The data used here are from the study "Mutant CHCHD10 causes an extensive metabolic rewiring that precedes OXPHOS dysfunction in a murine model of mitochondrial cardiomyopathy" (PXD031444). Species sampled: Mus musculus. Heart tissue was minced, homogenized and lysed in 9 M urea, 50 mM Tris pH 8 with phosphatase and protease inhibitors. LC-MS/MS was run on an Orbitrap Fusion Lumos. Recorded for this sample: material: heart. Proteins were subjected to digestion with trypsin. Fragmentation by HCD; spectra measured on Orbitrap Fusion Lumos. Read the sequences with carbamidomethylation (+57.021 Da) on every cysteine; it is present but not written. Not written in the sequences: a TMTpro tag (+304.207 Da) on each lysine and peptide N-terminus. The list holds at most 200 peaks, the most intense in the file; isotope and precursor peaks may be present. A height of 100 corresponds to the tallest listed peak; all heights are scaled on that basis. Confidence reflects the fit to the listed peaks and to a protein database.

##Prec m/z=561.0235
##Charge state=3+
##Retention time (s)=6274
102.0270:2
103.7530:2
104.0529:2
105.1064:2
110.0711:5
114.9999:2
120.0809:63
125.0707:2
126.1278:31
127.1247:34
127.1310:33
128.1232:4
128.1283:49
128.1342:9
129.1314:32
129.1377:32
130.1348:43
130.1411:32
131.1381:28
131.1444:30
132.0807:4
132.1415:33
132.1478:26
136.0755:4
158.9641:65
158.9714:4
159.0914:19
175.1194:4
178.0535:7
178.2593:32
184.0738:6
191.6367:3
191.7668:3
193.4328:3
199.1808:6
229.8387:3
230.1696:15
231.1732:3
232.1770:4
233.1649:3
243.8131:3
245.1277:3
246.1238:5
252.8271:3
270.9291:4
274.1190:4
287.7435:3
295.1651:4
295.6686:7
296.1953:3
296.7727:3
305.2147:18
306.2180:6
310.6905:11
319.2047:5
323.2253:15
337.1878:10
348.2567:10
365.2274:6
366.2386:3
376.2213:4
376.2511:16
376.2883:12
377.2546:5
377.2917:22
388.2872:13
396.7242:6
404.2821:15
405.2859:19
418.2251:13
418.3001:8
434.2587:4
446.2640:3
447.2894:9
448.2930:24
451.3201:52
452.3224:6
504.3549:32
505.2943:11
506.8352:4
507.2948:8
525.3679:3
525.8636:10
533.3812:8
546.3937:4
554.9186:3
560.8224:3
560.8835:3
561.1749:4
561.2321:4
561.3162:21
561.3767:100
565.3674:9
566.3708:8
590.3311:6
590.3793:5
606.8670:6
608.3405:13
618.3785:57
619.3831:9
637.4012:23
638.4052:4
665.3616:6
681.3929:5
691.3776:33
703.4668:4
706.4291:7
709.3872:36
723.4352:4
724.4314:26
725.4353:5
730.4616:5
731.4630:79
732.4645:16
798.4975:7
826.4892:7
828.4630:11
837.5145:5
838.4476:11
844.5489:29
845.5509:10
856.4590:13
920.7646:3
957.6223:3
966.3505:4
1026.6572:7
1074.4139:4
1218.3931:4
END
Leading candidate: EALLLLSWK
Estimated confidence: 99%
Modified residues: only the fixed ones | Calculated monoisotopic mass: 1680.0471 Da | Matched intensity: 48% | Cleavages seen: 8 of 8 | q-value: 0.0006 | Source protein: Dipeptidyl peptidase 9 (Dpp9, Q8BVG4) | Organism: Mus musculus | Order not fixed by the main ion series: none
Fragment matches: 451.3201 = y1; 637.4012 = y2; 319.2047 = y2^2+; 724.4314 = y3; 837.5145 = y4; 434.2587 = b1; 505.2943 = b2; 618.3785 = b3; 731.4630 = b4; 844.5489 = b5; 957.6223 = b6; 310.6905 = y2-17^2+; 1026.6572 = b7-18; 590.3793 = a3; 703.4668 = a4; 159.0914 = immonium W; 305.2147 = tag ion; 126.1278 = reporter ion; 127.1247 = reporter ion; 127.1310 = reporter ion; 128.1232 = reporter ion; 128.1283 = reporter ion; 128.1342 = reporter ion; 129.1314 = reporter ion; 129.1377 = reporter ion; 130.1348 = reporter ion; 130.1411 = reporter ion; 131.1381 = reporter ion; 131.1444 = reporter ion; 132.1415 = reporter ion; 132.1478 = reporter ion; 306.2180 = tag ion isotope; 452.3224 = y1 isotope; 619.3831 = b3 isotope; 638.4052 = y2 isotope; 725.4353 = y3 isotope; 732.4645 = b4 isotope; 845.5509 = b5 isotope